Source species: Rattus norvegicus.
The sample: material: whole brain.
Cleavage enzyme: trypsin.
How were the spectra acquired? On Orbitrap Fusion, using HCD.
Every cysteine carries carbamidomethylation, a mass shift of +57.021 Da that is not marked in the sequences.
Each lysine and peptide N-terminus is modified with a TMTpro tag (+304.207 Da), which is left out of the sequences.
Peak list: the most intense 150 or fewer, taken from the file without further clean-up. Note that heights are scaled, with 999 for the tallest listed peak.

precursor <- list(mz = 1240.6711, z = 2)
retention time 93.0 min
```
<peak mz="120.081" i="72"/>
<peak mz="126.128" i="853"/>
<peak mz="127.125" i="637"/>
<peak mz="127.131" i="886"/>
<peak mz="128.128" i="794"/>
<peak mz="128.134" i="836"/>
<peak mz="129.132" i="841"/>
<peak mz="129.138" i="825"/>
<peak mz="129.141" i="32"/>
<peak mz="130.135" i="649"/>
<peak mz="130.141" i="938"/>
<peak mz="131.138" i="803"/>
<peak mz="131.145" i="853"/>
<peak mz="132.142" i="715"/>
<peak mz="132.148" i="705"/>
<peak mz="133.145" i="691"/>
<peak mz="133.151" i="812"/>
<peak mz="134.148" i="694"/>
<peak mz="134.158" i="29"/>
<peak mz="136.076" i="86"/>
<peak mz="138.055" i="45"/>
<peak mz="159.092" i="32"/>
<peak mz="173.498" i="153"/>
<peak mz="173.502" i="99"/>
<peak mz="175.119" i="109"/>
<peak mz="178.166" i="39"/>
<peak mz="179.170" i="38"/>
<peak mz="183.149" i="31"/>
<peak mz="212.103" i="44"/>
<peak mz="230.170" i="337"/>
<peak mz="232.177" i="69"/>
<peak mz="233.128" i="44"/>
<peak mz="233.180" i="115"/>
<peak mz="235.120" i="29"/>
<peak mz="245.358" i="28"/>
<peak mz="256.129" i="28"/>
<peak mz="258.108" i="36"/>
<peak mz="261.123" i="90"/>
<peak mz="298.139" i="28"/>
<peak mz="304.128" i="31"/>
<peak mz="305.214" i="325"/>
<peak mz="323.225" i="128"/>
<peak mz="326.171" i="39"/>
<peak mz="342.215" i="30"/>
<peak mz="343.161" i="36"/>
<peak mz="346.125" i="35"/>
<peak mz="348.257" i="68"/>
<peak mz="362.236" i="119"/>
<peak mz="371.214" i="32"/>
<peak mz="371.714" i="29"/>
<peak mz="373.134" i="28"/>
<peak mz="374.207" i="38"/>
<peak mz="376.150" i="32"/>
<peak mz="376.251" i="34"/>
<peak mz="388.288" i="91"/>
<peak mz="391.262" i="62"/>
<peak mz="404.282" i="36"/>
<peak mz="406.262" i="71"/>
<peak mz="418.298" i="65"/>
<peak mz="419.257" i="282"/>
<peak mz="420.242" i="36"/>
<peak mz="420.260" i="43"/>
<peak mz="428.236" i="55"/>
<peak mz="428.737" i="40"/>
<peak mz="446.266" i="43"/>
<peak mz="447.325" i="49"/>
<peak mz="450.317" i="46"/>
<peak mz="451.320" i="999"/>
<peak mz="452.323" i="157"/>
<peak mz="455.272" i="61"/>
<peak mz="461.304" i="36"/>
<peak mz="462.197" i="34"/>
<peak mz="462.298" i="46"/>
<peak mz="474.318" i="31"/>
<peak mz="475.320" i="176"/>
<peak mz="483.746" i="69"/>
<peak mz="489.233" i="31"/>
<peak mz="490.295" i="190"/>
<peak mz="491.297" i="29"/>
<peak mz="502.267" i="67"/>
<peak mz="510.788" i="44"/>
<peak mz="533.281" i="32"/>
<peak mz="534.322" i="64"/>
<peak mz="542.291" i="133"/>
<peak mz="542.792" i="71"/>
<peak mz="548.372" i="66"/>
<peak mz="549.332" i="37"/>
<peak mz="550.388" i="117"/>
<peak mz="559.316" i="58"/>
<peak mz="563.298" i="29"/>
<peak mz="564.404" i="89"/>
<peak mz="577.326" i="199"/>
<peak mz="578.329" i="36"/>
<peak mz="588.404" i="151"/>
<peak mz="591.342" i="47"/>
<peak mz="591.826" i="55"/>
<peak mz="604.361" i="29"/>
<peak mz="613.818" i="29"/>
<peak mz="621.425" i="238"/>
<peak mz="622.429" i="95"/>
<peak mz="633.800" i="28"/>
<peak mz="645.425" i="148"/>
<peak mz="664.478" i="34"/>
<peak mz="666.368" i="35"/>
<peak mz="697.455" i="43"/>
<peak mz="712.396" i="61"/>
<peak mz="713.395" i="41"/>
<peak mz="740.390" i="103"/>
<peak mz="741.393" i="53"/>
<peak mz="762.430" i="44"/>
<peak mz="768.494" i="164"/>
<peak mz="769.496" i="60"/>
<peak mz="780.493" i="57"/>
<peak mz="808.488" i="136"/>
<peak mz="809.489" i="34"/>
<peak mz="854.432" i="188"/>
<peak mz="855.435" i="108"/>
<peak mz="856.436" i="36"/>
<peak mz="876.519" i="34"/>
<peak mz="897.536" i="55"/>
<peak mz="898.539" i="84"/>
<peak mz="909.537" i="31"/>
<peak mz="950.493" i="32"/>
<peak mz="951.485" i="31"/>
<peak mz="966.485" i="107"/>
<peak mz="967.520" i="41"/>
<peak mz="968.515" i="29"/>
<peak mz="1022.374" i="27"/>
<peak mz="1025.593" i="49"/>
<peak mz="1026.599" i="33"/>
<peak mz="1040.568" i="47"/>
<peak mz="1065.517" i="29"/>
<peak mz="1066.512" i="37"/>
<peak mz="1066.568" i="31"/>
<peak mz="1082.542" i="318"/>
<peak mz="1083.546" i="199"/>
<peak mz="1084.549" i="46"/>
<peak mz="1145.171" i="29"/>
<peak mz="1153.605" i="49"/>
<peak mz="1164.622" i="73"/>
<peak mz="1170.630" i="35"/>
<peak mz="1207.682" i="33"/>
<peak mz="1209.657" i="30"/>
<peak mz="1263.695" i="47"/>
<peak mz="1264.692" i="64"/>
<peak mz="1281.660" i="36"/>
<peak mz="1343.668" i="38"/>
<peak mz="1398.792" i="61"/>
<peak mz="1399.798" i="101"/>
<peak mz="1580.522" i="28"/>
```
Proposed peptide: NASYNLDPYIQEFGIK, 99%
Mods: only the fixed ones
Chemical formula: C102[13C]14H176N22[15N]4O33
Calculated mass: 2479.3244 Da
Error: +1.3 ppm
Backbone bonds with an ion: 13 of 15
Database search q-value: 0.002
From protein: Protein argonaute-1 (Ago1, A0A8I5Y871)
Residues: 394-409
Precursor neutral mass: 2479.328 Da
Assigned peaks: 120.08: imm(F), 126.13: reporter, 127.13: reporter, 127.13: reporter, 128.13: reporter, 128.13: reporter, 129.13: reporter, 129.14: reporter, 129.14: reporter, 130.14: reporter, 130.14: reporter, 131.14: reporter, 131.15: reporter, 132.14: reporter, 132.15: reporter, 133.15: reporter, 133.15: reporter, 134.15: reporter, 134.16: reporter, 136.08: imm(Y), 305.21: cleaved tag, 326.17: internal-LDP, 343.16: internal-NLD, 374.21: internal-PYI, 376.15: internal-DPY, 391.26: a1, 419.26: b1, 420.26: b1+i, 451.32: y1, 452.32: y1+i, 462.20: internal-QEFG, 462.30: a2, 489.23: internal-LDPY, 490.30: b2, 491.30: b2+i, 502.27: internal-PYIQ, 549.33: a3, 559.32: b3-H2O, 564.40: y2, 577.33: b3, 578.33: b3+i, 621.43: y3, 622.43: y3+i, 712.40: a4, 713.40: a4+i, 740.39: b4, 741.39: b4+i, 768.49: y4, 769.50: y4+i, 854.43: b5, 855.44: b5+i, 856.44: b5+2i, 897.54: y5, 950.49: b6-NH3, 967.52: b6, 968.52: b6+i, 1025.59: y6, 1026.60: y6+i, 1065.52: b7-NH3, 1066.51: b7-NH3+i, 1082.54: b7, 1083.55: b7+i, 1084.55: b7+2i, 1398.79: y9, 1399.80: y9+i